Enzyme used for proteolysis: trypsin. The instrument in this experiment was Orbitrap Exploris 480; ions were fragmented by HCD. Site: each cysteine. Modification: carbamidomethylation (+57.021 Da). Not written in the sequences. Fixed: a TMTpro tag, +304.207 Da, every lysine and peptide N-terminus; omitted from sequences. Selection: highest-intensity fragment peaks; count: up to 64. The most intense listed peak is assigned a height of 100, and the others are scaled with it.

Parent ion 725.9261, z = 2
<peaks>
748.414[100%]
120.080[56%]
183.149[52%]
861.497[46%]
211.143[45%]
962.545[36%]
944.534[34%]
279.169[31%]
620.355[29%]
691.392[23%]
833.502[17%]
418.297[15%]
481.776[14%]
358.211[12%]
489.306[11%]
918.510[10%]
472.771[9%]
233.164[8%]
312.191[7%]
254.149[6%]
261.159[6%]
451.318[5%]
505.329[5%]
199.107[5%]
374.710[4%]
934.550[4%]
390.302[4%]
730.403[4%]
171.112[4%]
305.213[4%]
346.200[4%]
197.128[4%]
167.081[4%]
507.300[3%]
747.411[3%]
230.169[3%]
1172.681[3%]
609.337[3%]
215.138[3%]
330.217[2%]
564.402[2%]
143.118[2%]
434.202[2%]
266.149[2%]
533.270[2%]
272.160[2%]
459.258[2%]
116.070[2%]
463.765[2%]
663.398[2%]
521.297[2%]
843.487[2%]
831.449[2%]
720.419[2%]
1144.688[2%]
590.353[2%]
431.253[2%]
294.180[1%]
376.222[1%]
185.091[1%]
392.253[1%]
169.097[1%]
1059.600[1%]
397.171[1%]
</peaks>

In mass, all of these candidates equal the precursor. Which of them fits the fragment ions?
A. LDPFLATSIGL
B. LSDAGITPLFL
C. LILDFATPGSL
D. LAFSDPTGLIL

B = LSDAGITPLFL. Matched b and y ion counts: 1 for A, 13 for B, 1 for C and 1 for D.

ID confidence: firm
Annotation:
ion	m/z
b5	748.414
imm F	120.080
int PL-CO	183.149
b6	861.497
int PL	211.143
b7	962.545
b7-H2O	944.534
y2	279.169
b3	620.355
b4	691.392
a6	833.502
b1	418.297
int PLF	358.211
y4	489.306
int ITP	312.191
int GIT-H2O	254.149
y2-H2O	261.159
b2	505.329
int TP	199.107
a7	934.550
a1	390.302
b5-H2O	730.403
int GI	171.112
intact tag	305.213
int IT-H2O	197.128
b9	1172.681
int IT	215.138
int GI-CO	143.118
int GIT	272.160
int TPLF	459.258
a4	663.398
b6-H2O	843.487
a5	720.419
a9	1144.688
y5	590.353
int ITP-H2O	294.180
y3	392.253
b8	1059.600